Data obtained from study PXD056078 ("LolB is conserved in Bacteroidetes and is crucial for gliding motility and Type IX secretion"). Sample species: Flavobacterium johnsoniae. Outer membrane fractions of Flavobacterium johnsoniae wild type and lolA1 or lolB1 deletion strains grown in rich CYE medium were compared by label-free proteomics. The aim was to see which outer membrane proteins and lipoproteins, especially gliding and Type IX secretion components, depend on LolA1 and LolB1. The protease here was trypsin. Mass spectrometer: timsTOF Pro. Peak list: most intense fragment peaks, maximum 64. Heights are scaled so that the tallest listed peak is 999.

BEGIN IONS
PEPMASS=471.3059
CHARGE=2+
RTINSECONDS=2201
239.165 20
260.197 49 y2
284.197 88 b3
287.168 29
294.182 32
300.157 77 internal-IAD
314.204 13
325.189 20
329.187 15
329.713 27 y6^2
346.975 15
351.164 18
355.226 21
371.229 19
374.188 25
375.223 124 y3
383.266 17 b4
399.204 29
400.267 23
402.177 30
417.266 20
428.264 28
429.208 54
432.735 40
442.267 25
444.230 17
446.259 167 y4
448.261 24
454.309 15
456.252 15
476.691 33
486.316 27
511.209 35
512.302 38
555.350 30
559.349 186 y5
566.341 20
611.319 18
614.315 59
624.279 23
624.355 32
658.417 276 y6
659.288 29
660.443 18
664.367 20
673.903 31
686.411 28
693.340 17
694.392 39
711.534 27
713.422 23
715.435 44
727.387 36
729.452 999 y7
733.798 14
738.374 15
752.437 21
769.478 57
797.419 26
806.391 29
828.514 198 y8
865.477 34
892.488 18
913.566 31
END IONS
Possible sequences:
1. IVAVIADIK	0.99
Chemical formula: C44H80N10O12 | Error: +1.6 ppm | Backbone bonds with an ion: 7 of 8 | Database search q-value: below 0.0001